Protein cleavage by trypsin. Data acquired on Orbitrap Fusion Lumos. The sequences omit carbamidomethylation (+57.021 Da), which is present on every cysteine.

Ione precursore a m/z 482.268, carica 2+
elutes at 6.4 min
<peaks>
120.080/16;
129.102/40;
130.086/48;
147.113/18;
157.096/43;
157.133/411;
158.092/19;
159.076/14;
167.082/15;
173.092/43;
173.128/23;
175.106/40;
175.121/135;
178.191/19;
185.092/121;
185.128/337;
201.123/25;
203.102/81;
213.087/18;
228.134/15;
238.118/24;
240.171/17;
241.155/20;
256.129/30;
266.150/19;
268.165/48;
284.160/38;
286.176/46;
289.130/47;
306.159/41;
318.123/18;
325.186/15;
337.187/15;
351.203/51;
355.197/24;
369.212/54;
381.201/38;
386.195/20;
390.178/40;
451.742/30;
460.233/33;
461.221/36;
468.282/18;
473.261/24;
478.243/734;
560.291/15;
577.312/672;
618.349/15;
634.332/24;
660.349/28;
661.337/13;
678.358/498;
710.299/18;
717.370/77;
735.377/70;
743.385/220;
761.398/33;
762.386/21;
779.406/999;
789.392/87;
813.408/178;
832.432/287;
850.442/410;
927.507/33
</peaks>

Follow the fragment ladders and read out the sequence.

For the precursor at m/z 482.268 in charge state 2+, the neutral mass is 962.521 Da.

Starting from water plus a proton (19.018), the y series reads from the C-terminus:
y1 175.121: +156.103 = R
y2 306.159: +131.038 = M
y4 478.243: +172.084 = a mass that would fit A + T
y5 577.312: +99.069 = V
y6 678.358: +101.046 = T
y7 779.406: +101.048 = T
y8 850.442: +71.036 = A
Difference between MH+ and the last y ion: 113.09 = L/I

b ions in order from the N-terminus, measured from a proton (1.007):
b2 185.128: +184.121 = a mass that would fit A + L/I
b3 286.176: +101.048 = T

So far the sequence reads LATTV[172.084 Da]MR, with masses in place of the unread parts. I and L are not distinguished.

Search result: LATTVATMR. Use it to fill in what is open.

Gap 172.084 -> AT (172.085)
The whole peptide comes to 962.522 Da, against 962.521 measured.

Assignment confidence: 99%
What each peak is: a2 (157.13) | y1-NH3 (158.09) | int(AT) (173.09) | int(TV-CO) (173.13) | int(TT-CO) (175.11) | y1 (175.12) | int(TT-H2O) (185.09) | b2 (185.13) | int(TV) (201.12) | int(TT) (203.10) | b3-H2O (268.17) | b3 (286.18) | y2-NH3 (289.13) | y2 (306.16) | b4-H2O (369.21) | y7-H2O^2 (381.20) | y3-NH3 (390.18) | y4-H2O (460.23) | y4-NH3 (461.22) | b5-H2O (468.28) | parent-H2O^2 (473.26) | y4 (478.24) | y5-NH3 (560.29) | y5 (577.31) | y6-H2O (660.35) | y6-NH3 (661.34) | y6 (678.36) | y7-H2O (761.40) | y7-NH3 (762.39) | y7 (779.41) | y8-H2O (832.43) | y8 (850.44)